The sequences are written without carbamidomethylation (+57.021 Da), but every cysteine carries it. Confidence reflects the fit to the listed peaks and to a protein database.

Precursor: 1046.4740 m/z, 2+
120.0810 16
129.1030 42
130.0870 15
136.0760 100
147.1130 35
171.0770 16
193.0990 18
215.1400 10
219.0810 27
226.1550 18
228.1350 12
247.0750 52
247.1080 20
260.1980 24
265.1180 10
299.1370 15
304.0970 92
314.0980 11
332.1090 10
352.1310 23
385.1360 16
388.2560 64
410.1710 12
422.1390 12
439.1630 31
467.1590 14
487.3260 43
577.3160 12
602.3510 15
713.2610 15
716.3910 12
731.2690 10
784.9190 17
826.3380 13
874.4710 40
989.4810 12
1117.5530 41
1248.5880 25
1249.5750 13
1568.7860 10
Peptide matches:
1) DMGYYTLMAGDGTNDVGALK (0.99)
Calculated mass: 2090.9289 Da; Error: +2.2 ppm; Matched intensity: 80%; Backbone bonds with an ion: 14 of 19; From protein: Cation-transporting ATPase 4 (NCU04898, Q7S1D7); Neutral mass: 2090.933 Da
Fragment ions: {"129.1030": "y_1-H2O", "130.0870": "y_1-NH3", "136.0760": "Y immonium", "147.1130": "y_1", "215.1400": "TL internal", "219.0810": "a_2", "228.1350": "VGA internal", "247.0750": "b_2", "247.1080": "YT-H2O internal", "260.1980": "y_2", "265.1180": "YT internal", "304.0970": "b_3", "352.1310": "MGY internal", "388.2560": "y_4", "439.1630": "a_4", "467.1590": "b_4", "487.3260": "y_5", "602.3510": "y_6", "713.2610": "b_6-H2O", "716.3910": "y_7", "731.2690": "b_6", "826.3380": "b_7-H2O", "874.4710": "y_9", "989.4810": "y_10", "1117.5530": "y_12", "1248.5880": "y_13"}

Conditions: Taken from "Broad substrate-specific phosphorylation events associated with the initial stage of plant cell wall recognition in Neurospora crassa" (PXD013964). This sample is of Neurospora crassa origin. Experimental condition: strain: FGSC 2489; genotype: wild type; medium: Vogel's salts, pre-grown on 2% sucrose; treatment: D-xylose; dose: 2 mM; time: 2 minute. For digestion, trypsin was used. These spectra were measured on Q Exactive.